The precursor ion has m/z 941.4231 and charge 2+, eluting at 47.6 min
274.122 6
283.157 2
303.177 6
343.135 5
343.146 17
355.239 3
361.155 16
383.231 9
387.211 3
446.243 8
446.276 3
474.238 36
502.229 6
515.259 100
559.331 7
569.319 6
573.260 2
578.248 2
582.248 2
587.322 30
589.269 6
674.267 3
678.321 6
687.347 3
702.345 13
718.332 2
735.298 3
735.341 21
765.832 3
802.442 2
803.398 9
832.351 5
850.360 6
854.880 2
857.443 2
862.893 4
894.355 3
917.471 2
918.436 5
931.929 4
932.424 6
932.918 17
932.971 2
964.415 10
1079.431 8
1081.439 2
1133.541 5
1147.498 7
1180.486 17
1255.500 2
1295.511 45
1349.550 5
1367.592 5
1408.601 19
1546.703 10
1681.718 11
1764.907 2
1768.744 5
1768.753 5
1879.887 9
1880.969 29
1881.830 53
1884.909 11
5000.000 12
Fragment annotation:
303.177	y2 +QR
515.259	y4 +PD
678.321	y5 +Y
735.341	y6 +G
850.360	y7 +D
1408.601	y12
1681.718	y14 +C[Carbamidomethyl]L
1768.744	y15 +S
361.155	b3 +ISC[Carbamidomethyl]
474.238	b4 +L
1147.498	b10
1367.592	b12 +GY
832.351	y7-H2O
343.146	b3-H2O
446.243	a4
932.424	parent-H2O(2+)
932.918	parent-NH3(2+)
1881.830	parent
274.122	C[Carbamidomethyl]L internal
Suggested sequence: ISC[Carbamidomethyl]LVDTDQDGYPDQR
Assignment confidence: very high
Lower-ranked matches: none
Formula: C77H120N22O31S
Calculated mass: 1880.8211 Da
Bonds covered: 9 of 15
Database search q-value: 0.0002
Order taken from the database: V5-Q9, P13-D14, Q15-R16

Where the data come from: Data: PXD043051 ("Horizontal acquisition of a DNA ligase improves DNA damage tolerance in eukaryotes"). The sample analysed here came from Adineta vaga. Sample conditions: material: whole animal soluble protein extract. Protease for the digest: trypsin. The spectra were recorded on timsTOF Pro.